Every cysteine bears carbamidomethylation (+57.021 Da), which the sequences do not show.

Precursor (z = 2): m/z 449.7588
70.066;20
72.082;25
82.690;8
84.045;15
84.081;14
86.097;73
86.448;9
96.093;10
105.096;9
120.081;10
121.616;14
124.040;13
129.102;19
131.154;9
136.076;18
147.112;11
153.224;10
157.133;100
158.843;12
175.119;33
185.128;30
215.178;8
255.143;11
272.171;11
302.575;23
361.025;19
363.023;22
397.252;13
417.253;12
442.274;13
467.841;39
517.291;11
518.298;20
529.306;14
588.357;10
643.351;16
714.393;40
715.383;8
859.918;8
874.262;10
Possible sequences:
  AIANSGLPR - 99%
Mods: none | Elemental formula: C38H67N13O12 | Monoisotopic mass: 897.5032 Da | Error: -0.2 ppm | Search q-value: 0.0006 | Neutral mass: 897.503 Da | Order not shown by the fragments: A1-I2, G6-L7
Assigned peaks:
175.119: y1
272.171: y2
442.274: y4
529.306: y5
643.351: y6
714.393: y7
185.128: b2
255.143: y2-NH3
157.133: a2
70.066: Imm-P
86.097: Imm-L/I

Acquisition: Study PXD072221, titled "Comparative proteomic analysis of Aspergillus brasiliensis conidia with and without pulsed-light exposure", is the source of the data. The sample derives from Aspergillus brasiliensis CBS 101740. Experimental condition: strain: CBS 101740; material: conidia; treatment: pulsed light; dose: 1.24 J/cm2. Digestion of the proteins employed trypsin. Instrument of acquisition: Q Exactive HF.